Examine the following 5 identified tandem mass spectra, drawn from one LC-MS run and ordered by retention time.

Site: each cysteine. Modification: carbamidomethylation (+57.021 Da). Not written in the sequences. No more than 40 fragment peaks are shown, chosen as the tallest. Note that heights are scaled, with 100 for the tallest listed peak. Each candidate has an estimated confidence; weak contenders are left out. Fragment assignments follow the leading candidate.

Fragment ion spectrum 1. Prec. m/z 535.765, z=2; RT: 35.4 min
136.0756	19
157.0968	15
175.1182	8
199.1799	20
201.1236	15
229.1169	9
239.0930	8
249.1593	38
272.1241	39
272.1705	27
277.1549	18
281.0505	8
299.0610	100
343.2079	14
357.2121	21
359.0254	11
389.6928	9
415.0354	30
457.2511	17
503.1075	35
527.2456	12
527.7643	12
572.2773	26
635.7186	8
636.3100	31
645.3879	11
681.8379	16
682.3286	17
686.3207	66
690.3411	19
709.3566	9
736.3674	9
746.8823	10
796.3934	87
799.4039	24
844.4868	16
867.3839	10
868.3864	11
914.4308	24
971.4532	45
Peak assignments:
157.0968 → b2
175.1182 → y1
272.1241 → b3
272.1705 → y2
343.2079 → y3
457.2511 → y4
527.2456 → p-NH3++
572.2773 → y5
686.3207 → y6
799.4039 → y7
914.4308 → y8
971.4532 → y9
Proposed sequence: VGDLNDNAPR, probability 99%

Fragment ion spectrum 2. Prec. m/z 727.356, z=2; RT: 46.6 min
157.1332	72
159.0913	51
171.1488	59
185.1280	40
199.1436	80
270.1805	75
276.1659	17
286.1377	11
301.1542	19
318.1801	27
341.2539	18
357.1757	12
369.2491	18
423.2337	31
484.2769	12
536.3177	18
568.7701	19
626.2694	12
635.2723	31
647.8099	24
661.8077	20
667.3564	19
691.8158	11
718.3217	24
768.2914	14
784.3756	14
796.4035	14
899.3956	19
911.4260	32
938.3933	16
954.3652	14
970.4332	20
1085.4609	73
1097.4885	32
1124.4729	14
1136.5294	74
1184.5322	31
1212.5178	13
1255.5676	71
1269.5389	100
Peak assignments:
159.0913 → W immonium
171.1488 → a2
199.1436 → b2
270.1805 → b3
286.1377 → AVD internal
318.1801 → y2
341.2539 → a4
357.1757 → AVDA internal
369.2491 → b4
484.2769 → b5
568.7701 → b12++
661.8077 → b13++
784.3756 → y7
899.3956 → y8
970.4332 → y9
1085.4609 → y10
1136.5294 → b12
1184.5322 → y11
1255.5676 → y12
Proposed sequence: VVAVDADSGHNAWL, probability 99%

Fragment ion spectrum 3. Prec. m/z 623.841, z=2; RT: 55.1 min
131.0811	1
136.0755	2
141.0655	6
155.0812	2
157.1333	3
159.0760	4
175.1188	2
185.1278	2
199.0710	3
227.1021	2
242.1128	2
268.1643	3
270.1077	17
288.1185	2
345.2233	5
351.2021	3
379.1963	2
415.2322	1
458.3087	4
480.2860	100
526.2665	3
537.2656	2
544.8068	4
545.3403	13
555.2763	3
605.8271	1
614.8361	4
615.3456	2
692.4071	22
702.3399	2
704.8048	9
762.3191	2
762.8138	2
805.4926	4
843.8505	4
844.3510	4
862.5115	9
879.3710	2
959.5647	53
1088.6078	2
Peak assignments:
131.0811 → a2
141.0655 → b2-H2O
155.0812 → PG internal
159.0760 → b2
175.1188 → y1
227.1021 → EP internal
268.1643 → PGL internal
270.1077 → b3-H2O
288.1185 → b3
345.2233 → y3
415.2322 → PGLF internal
458.3087 → y4
480.2860 → y9++
537.2656 → b6-H2O
544.8068 → y10++
545.3403 → y5
555.2763 → b6
614.8361 → p-H2O++
615.3456 → PGLFSL internal
692.4071 → y6
702.3399 → b7
805.4926 → y7
862.5115 → y8
959.5647 → y9
1088.6078 → y10
Proposed sequence: ASEPGLFSLGLR, probability 99%

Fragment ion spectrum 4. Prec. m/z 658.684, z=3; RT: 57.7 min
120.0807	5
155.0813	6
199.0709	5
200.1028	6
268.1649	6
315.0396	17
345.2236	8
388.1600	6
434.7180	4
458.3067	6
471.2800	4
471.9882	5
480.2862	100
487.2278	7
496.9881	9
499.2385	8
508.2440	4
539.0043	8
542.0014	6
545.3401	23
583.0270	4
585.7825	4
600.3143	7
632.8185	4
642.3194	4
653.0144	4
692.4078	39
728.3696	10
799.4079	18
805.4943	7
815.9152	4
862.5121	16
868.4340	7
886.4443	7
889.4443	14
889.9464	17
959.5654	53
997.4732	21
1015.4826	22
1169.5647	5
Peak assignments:
120.0807 → F immonium
155.0813 → PG internal
200.1028 → QA internal
268.1649 → PGL internal
345.2236 → y3
388.1600 → b3
434.7180 → b8-H2O++
458.3067 → y4
471.2800 → y9-H2O++
480.2862 → y9++
487.2278 → b4
499.2385 → b9-H2O++
508.2440 → b9++
545.3401 → y5
600.3143 → b5
632.8185 → b12-H2O++
653.0144 → p-NH3+++
692.4078 → y6
728.3696 → b6
799.4079 → b7
805.4943 → y7
862.5121 → y8
868.4340 → b8-H2O
886.4443 → b8
959.5654 → y9
997.4732 → b9-H2O
1015.4826 → b9
1169.5647 → b11
Proposed sequence: SYHVLQASEPGLFSLGLR, probability 99%

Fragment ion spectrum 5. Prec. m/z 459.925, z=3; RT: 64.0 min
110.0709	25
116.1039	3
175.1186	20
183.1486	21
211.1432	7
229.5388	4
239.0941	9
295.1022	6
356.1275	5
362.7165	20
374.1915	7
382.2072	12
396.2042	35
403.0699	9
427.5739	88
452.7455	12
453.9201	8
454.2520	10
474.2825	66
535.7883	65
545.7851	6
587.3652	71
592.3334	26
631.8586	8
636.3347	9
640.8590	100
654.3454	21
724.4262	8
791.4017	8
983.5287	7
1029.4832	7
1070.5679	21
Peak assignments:
110.0709 → H immonium
175.1186 → y1
183.1486 → PL-CO internal
211.1432 → PL internal
362.7165 → y5++
396.2042 → b8++
427.5739 → y11+++
452.7455 → b9++
453.9201 → p-H2O+++
454.2520 → p-NH3+++
474.2825 → y3
535.7883 → y9++
545.7851 → b10++
587.3652 → y4
592.3334 → y10++
631.8586 → y11-H2O++
636.3347 → b7-H2O
640.8590 → y11++
654.3454 → b7
724.4262 → y5
791.4017 → b8
983.5287 → y8
1070.5679 → y9
Proposed sequence: PPLSGTTHIWIR, probability 99%

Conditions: Sampled organism(s): Homo sapiens. Fragmentation mode: HCD.